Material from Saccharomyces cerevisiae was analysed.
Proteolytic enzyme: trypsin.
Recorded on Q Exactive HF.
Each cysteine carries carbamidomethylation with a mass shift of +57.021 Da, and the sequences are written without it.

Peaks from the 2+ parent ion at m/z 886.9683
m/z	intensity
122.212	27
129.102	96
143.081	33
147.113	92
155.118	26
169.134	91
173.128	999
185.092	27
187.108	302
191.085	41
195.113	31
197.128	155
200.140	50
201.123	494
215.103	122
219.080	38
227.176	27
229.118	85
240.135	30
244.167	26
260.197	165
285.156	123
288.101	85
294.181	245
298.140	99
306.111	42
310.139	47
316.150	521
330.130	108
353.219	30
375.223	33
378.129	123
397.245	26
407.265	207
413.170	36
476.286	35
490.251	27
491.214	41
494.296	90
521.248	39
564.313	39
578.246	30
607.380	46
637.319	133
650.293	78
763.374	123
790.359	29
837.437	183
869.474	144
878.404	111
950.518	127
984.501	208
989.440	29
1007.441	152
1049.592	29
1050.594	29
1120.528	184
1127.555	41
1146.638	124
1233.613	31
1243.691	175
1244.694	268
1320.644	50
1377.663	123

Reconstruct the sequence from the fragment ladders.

The precursor ion (m/z 886.9683, charge 2+) has a neutral mass of 1771.922 Da.

We read the y series from the C-terminus, starting from water plus a proton (19.018):
y1 147.113: +128.095 = K
y2 260.197: +113.084 = L/I
y3 375.223: +115.026 = D
y4 490.251: +115.028 = D
y5 637.319: +147.068 = F
y7 837.437: +200.118 = a gap (could be L/I + S, or T + V, in either order)
y8 950.518: +113.081 = L/I
y9 1049.592: +99.074 = V
y10 1146.638: +97.046 = P
y11 1243.691: +97.053 = P
The whole peptide (MH+) lies 529.24 above the last y ion, matching an unread stretch

b-ion ladder, read starting at the N-terminus, from a single proton (1.007):
b2 201.123: +200.116 = a gap (could be L/I + S, or T + V, in either order)
b3 316.150: +115.027 = D

The complement of y 1243.691 lies 214.10 from b 316.150: a gap (could be D + V, in either order)

Combined: [200.116 Da]D[214.10 Da]PPVL[200.118 Da]FDDLK. These steps give only the mass of each gap. L stands for leucine or isoleucine, which have the same mass.

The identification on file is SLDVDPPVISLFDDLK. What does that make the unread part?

Gap 200.116 -> SL (200.116)
Gap 214.10 -> VD (214.095)
Gap 200.118 -> SL (200.116)
The whole peptide comes to 1771.924 Da, against 1771.922 measured.

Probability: 99%
Peaks accounted for: [(147.11, "y1"), (260.20, "y2"), (375.22, "y3"), (490.25, "y4"), (637.32, "y5"), (837.44, "y7"), (950.52, "y8"), (1049.59, "y9"), (1146.64, "y10"), (1243.69, "y11"), (201.12, "b2"), (316.15, "b3"), (129.10, "y1-H2O"), (298.14, "b3-H2O"), (173.13, "a2"), (169.13, "int PV-CO"), (187.11, "int DV-CO"), (195.11, "int PP"), (197.13, "int PV"), (215.10, "int DV"), (229.12, "int LD"), (294.18, "int PPV"), (310.14, "int DPP"), (330.13, "int DVD"), (378.13, "int FDD"), (397.25, "int PVIS"), (407.27, "int PPVI"), (491.21, "int LFDD"), (494.30, "int PPVIS"), (607.38, "int PPVISL"), (1050.59, "y9 13C"), (1244.69, "y11 13C")]